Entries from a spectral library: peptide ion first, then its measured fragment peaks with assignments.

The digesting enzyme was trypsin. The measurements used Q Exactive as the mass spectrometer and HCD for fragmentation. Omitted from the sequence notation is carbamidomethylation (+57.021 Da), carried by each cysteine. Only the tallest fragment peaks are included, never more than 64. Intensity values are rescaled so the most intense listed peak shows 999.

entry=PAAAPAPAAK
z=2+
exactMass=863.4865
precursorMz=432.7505
| mass/charge | intensity | label |
| ----- | ----- | ----- |
| 839.400 | 133 |  |
| 833.467 | 90 |  |
| 821.395 | 80 |  |
| 767.443 | 271 | y9 |
| 764.361 | 182 |  |
| 752.371 | 315 |  |
| 734.360 | 149 |  |
| 719.422 | 225 |  |
| 700.361 | 193 |  |
| 696.407 | 282 | y8 |
| 691.429 | 134 |  |
| 637.333 | 171 |  |
| 635.317 | 274 |  |
| 625.368 | 133 | y7 |
| 612.376 | 222 |  |
| 591.318 | 100 |  |
| 571.320 | 338 |  |
| 554.332 | 557 | y6 |
| 547.803 | 340 |  |
| 523.302 | 214 |  |
| 506.281 | 133 |  |
| 490.289 | 296 |  |
| 483.232 | 94 |  |
| 481.777 | 142 |  |
| 479.266 | 123 | b6 |
| 442.278 | 97 |  |
| 408.226 | 127 | b5 |
| 386.241 | 454 | y4 |
| 343.236 | 462 |  |
| 315.844 | 110 |  |
| 311.174 | 146 | b4 |
| 310.680 | 54 |  |
| 300.084 | 158 |  |
| 288.667 | 98 |  |
| 283.177 | 85 | a4 |
| 254.161 | 108 |  |
| 247.112 | 328 |  |
| 246.180 | 84 |  |
| 240.135 | 510 | b3 |
| 239.150 | 56 |  |
| 229.118 | 180 |  |
| 218.151 | 121 | y2 |
| 215.140 | 52 |  |
| 203.066 | 374 |  |
| 201.123 | 345 | y2-NH3 |
| 197.129 | 134 |  |
| 185.056 | 301 |  |
| 175.119 | 250 |  |
| 175.072 | 999 |  |
| 169.133 | 208 |  |
| 169.098 | 485 | b2 |
| 167.082 | 102 |  |
| 157.061 | 238 |  |
| 155.082 | 93 |  |
| 147.113 | 974 | y1 |
| 141.103 | 511 | a2 |
| 139.051 | 87 |  |
| 136.076 | 114 |  |
| 130.087 | 645 | y1-NH3 |
| 130.050 | 443 |  |
| 129.103 | 569 | y1-H2O |
| 120.081 | 169 |  |
| 115.051 | 232 |  |
| 102.055 | 178 |  |
ID confidence: high

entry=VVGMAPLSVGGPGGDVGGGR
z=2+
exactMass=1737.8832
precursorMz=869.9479
| mass/charge | intensity | label |
| ----- | ----- | ----- |
| 1541.744 | 26 |  |
| 1540.760 | 78 | y18 |
| 1353.683 | 82 |  |
| 1352.696 | 218 | y16 |
| 1281.657 | 999 | y15 |
| 1184.613 | 73 | y14 |
| 1183.585 | 24 |  |
| 1182.549 | 24 |  |
| 1074.506 | 42 |  |
| 1071.520 | 302 | y13 |
| 1017.955 | 40 |  |
| 984.487 | 249 | y12 |
| 961.415 | 45 |  |
| 885.419 | 703 | y11 |
| 828.398 | 189 | y10 |
| 771.373 | 183 | y9 |
| 763.407 | 26 |  |
| 697.368 | 659 |  |
| 676.845 | 89 | y16++ |
| 669.373 | 172 |  |
| 641.333 | 399 | y15++ |
| 632.324 | 45 | y15-H2O++ |
| 599.357 | 25 |  |
| 584.283 | 260 |  |
| 560.303 | 24 |  |
| 556.289 | 77 |  |
| 555.296 | 23 | b6 |
| 486.271 | 45 |  |
| 471.198 | 111 |  |
| 458.241 | 115 | b5 |
| 445.255 | 164 | y5 |
| 430.249 | 104 | a5 |
| 413.227 | 77 |  |
| 387.207 | 89 | b4 |
| 382.246 | 46 |  |
| 379.234 | 49 |  |
| 366.216 | 25 |  |
| 359.214 | 39 | a4 |
| 359.172 | 279 | int(VGMA) |
| 346.185 | 54 | y4 |
| 331.182 | 96 |  |
| 327.203 | 63 |  |
| 311.208 | 78 |  |
| 301.511 | 23 |  |
| 298.178 | 57 | int(PLS) |
| 288.137 | 56 | int(VGM) |
| 285.135 | 120 |  |
| 282.182 | 39 | int(APL) |
| 260.106 | 85 | int(GMA) |
| 257.141 | 23 |  |
| 256.166 | 214 | b3 |
| 253.130 | 221 |  |
| 235.120 | 25 |  |
| 211.144 | 57 | int(PL) |
| 199.145 | 105 | b2 |
| 189.070 | 52 | int(GM) |
| 183.150 | 71 | int(PL-CO) |
| 175.119 | 60 | y1 |
| 171.150 | 100 | a2 |
| 156.077 | 47 |  |
| 142.399 | 45 |  |
| 136.076 | 41 |  |
| 120.081 | 54 |  |
| 110.072 | 170 |  |
ID confidence: high